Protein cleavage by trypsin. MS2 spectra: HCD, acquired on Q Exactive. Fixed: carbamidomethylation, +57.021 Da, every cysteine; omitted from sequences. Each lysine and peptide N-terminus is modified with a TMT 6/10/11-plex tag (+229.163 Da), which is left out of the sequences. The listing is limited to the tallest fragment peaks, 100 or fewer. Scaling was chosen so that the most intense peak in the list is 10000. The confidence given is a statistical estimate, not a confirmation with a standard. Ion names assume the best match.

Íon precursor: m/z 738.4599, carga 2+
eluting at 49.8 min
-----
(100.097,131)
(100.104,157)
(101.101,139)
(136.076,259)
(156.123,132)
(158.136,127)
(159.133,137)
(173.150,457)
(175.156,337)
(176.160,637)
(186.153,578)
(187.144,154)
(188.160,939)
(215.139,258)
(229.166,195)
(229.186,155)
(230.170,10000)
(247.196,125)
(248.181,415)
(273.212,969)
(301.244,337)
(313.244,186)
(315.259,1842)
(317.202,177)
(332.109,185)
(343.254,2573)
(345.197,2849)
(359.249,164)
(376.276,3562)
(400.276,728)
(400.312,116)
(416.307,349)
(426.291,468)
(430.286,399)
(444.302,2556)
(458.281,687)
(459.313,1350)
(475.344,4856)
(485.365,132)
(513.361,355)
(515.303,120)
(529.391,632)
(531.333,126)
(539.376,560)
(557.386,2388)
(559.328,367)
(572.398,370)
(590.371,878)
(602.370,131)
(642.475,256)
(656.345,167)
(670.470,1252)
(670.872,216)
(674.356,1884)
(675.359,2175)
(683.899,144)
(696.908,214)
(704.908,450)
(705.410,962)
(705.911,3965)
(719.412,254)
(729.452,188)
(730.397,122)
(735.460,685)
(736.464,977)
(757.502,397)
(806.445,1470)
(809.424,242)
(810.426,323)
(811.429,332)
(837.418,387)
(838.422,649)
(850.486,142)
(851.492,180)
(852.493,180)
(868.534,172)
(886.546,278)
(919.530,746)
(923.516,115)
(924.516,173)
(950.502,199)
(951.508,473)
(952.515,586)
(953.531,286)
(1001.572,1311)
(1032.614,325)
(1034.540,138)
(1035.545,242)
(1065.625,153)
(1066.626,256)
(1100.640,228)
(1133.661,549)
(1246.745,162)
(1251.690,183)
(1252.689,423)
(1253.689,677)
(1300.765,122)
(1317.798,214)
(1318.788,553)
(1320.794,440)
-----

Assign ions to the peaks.
376.276: y1 | 475.344: y2 | 590.371: y3 | 719.412: y4 | 806.445: y5 | 919.530: y6 | 1032.614: y7 | 1133.661: y8 | 343.254: b1 | 444.302: b2 | 557.386: b3 | 670.470: b4 | 757.502: b5 | 886.546: b6 | 1001.572: b7 | 1100.640: b8 | 359.249: y1-NH3 | 426.291: b2-H2O | 539.376: b3-H2O | 868.534: b6-H2O | 315.259: a1 | 416.307: a2 | 529.391: a3 | 642.475: a4 | 729.452: prec-H2O^2 | 332.109: int. SED | 230.170: tag ion

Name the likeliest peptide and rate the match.
LTLISEDVK
Certainty: near certain

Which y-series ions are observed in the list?
y1, y2, y3, y4, y5, y6, y7 and y8.